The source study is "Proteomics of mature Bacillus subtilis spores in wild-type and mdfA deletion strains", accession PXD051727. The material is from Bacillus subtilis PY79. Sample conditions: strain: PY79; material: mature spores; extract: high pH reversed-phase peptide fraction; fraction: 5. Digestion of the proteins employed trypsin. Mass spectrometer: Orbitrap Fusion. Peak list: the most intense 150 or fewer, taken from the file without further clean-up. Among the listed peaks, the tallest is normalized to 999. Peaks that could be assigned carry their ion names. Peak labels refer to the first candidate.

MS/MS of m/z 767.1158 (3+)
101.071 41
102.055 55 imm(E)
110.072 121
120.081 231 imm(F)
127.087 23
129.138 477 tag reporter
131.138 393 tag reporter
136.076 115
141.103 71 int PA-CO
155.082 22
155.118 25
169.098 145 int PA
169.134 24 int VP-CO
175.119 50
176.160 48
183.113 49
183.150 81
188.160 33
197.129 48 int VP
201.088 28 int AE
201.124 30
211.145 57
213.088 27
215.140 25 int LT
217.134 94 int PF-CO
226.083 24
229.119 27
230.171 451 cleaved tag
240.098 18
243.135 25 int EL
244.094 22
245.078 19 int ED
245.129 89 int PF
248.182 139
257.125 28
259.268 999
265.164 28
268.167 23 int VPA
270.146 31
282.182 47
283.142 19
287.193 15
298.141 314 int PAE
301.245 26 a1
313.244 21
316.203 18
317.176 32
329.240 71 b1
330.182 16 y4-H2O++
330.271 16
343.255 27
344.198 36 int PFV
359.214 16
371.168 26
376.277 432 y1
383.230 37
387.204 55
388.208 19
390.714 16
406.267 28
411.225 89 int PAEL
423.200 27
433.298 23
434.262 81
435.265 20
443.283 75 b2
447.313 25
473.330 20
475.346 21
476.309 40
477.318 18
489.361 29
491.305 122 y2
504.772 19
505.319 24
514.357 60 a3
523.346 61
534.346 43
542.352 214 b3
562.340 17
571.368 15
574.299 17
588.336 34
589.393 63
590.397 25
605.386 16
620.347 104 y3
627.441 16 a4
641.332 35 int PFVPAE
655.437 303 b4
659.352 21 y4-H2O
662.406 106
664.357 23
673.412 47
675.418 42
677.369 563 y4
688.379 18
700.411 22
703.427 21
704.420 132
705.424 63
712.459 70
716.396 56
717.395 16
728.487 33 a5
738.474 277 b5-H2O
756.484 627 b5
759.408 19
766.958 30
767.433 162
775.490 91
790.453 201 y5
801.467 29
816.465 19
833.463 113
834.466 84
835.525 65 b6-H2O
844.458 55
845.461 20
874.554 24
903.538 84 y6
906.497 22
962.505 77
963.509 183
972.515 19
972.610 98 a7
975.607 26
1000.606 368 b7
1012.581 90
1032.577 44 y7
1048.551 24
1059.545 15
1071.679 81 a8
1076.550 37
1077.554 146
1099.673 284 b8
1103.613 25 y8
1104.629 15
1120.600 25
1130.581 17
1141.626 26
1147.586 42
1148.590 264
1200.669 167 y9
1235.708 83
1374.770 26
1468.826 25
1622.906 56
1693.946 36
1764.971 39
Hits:
  [TMT6plex]-VNVLTPFVPAELIGEDK[TMT6plex] (confidence 99%)
Chemical formula: C101[13C]8H177N21[15N]2O30; Precursor mass error: +0.6 ppm; Intensity explained: 56%; Bonds covered: 15 of 16; Source protein: Ferredoxin--NADP reductase 2 (yumC, O05268); Location: 204-220; Species: Bacillus subtilis; Observed mass: 2298.326 Da